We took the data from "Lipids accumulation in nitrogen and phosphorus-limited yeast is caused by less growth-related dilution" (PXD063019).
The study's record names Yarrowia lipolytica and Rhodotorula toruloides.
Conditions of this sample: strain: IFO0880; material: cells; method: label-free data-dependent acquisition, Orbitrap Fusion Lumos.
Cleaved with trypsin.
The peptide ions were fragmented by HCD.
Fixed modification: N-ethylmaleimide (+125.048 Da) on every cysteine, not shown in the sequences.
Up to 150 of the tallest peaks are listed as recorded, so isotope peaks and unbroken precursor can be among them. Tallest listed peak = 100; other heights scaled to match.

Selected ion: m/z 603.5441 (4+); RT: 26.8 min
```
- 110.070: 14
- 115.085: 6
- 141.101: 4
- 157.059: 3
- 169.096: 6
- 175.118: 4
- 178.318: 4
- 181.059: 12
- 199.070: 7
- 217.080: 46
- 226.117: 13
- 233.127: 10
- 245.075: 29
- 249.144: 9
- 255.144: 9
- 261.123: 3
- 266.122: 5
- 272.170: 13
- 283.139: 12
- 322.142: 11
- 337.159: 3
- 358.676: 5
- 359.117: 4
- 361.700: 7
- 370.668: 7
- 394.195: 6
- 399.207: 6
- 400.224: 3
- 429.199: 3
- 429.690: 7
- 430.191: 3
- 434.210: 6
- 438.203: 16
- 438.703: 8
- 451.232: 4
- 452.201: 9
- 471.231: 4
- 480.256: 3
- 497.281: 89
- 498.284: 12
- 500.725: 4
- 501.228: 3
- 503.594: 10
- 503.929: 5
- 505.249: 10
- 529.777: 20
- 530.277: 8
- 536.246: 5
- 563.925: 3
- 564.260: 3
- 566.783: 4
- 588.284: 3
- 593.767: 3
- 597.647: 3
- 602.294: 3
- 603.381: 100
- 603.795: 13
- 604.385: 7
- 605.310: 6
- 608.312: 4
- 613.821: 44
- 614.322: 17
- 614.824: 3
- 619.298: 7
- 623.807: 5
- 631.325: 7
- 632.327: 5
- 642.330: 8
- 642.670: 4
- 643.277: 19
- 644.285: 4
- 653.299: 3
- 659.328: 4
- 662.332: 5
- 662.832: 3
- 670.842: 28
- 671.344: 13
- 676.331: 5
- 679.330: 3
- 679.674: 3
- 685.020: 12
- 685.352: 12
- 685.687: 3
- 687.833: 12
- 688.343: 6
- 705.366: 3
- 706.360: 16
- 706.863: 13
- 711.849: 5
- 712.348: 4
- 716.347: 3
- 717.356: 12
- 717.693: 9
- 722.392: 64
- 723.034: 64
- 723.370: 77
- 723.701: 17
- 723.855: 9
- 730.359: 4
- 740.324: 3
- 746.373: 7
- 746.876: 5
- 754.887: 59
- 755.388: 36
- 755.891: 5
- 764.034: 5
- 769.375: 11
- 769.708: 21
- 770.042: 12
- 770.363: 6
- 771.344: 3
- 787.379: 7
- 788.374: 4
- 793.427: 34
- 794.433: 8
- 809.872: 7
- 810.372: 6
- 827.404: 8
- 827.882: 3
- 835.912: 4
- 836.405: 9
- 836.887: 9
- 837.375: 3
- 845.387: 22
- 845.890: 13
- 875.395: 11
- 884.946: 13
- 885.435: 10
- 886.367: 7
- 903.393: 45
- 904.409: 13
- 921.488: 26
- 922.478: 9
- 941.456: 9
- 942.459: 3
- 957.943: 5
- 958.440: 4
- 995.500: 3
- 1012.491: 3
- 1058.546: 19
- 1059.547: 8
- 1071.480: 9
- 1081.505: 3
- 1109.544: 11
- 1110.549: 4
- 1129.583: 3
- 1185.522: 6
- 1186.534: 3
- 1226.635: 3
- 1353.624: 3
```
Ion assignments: 497.281 = y(4), 723.370 = y(19)³⁺ 13C, 722.392 = y(6), 723.034 = y(19)³⁺, 754.887 = y(14)²⁺, 217.080 = a(2), 903.393 = b(7), 613.821 = y(11)²⁺, 755.388 = y(14)²⁺ 13C, 793.427 = y(7), 245.075 = b(2), 670.842 = y(12)²⁺, 921.488 = y(8), 845.387 = b(15)²⁺, 529.777 = y(9)²⁺, 643.277 = b(5), 1058.546 = y(9), 614.322 = y(11)²⁺ 13C, 723.701 = y(19)³⁺ 13C2, 706.360 = y(13)²⁺, 110.070 = H immonium, 845.890 = b(15)²⁺ 13C, 671.344 = y(12)²⁺ 13C, 272.170 = y(2), 884.946 = y(16)²⁺, 706.863 = y(13)²⁺ 13C, 226.117 = internal PQ, 685.352 = y(18)³⁺ 13C, 283.139 = internal PAN, 685.020 = y(18)³⁺, 498.284 = y(4) 13C, 875.395 = a(7), 322.142 = b(5)²⁺, 505.249 = internal PAHQA, 503.594 = y(14)³⁺, 233.127 = internal PY-CO, 452.201 = b(7)²⁺, 1071.480 = b(9), 255.144 = y(2)-NH3, 249.144 = y(4)²⁺, 642.330 = y(17)³⁺, 1059.547 = y(9) 13C, 794.433 = y(7) 13C, 530.277 = y(9)²⁺ 13C, 361.700 = y(6)²⁺, 370.668 = b(6)²⁺, 809.872 = b(14)²⁺, 886.367 = b(7)-NH3, 746.373 = y(14)-NH3²⁺, 434.210 = internal PAHQ, 1185.522 = b(10), 605.310 = y(11)-NH3²⁺, 169.096 = internal PA, 810.372 = b(14)²⁺ 13C, 399.207 = internal NQR, 662.332 = y(12)-NH3²⁺, 755.891 = y(14)²⁺ 13C2, 536.246 = b(9)²⁺, 266.122 = internal HQ, 957.943 = b(17)²⁺, 503.929 = y(14)³⁺ 13C, 746.876 = y(14)-NH3²⁺ 13C, 958.440 = b(17)²⁺ 13C, 359.117 = b(3), 175.118 = y(1), 500.725 = b(8)²⁺, 642.670 = y(17)³⁺ 13C, 644.285 = b(5) 13C, 141.101 = internal PA-CO, 608.312 = y(5)-NH3, 451.232 = internal PQPQ, 1353.624 = b(12), 588.284 = internal PANPAH, 564.260 = b(15)³⁺ 13C, 400.224 = y(3), 1186.534 = b(10) 13C, 685.687 = y(18)³⁺ 13C2, 563.925 = b(15)³⁺, 337.159 = internal AHQ, 501.228 = b(8)²⁺ 13C, 261.123 = internal PY, 662.832 = y(12)-NH3²⁺ 13C, 1129.583 = y(10), 1226.635 = y(11), 614.824 = y(11)²⁺ 13C2, 705.366 = y(6)-NH3, 740.324 = b(6), 480.256 = y(4)-NH3
Peptide call: DENQRPYPANPAHQAPQPQPR
Reliability: almost certain, 99%
PTMs: none | Elemental formula: C103H155N35O33 | Monoisotopic mass: 2410.1527 Da | From protein: BY PROTMAP: gi|472584790|gb|EMS22365.1| DNA repair and recombination protein RAD52 [Rhodosporidium toruloides NP11] gi|647401075|emb|CDR47044.1| RHTO0S13e05072g1_1 [Rhodosporidium toruloides] (FGENESH: predicted gene_18.97, A0A0K3CSS5) | Protein's organism: Rhodotorula toruloides | Observed mass: 2410.147 Da | Residues the ladder does not order: D1-E2, P16-Q17